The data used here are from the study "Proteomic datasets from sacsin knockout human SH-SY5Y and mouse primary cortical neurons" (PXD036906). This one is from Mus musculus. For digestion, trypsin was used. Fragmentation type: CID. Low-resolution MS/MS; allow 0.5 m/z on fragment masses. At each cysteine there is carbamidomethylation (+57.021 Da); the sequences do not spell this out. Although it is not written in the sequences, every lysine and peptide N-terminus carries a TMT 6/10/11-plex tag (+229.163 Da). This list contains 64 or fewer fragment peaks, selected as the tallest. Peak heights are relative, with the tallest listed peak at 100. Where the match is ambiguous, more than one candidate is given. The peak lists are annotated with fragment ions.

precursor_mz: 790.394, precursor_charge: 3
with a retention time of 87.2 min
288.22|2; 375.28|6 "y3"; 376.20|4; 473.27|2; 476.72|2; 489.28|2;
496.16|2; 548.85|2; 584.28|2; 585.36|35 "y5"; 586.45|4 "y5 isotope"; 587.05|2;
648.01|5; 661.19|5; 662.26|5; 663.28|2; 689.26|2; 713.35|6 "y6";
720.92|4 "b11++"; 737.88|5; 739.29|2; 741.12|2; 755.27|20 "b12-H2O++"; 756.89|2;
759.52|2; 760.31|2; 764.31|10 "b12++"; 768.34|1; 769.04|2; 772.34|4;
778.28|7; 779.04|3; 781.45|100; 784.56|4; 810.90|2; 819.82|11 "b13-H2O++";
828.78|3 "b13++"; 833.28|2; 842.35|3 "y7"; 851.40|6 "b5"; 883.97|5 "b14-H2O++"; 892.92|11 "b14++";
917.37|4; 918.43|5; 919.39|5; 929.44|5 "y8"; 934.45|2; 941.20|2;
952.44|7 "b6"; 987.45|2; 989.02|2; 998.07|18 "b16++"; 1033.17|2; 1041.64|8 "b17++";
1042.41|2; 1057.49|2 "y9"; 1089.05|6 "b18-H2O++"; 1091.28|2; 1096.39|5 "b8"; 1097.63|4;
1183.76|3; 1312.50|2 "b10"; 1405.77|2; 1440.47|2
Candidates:
1. YESELTGSSEQSEQPLSLR - secure, 99%
Modified residues: only the fixed ones
Chemical formula: C97[13C]4H162N25[15N]O39
Monoisotopic mass: 2368.1597 Da
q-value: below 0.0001
Neutral mass: 2368.160 Da
Residues the ladder does not order: Y1-L5, G7-S8, S9-E10, P15-L16, L18-R19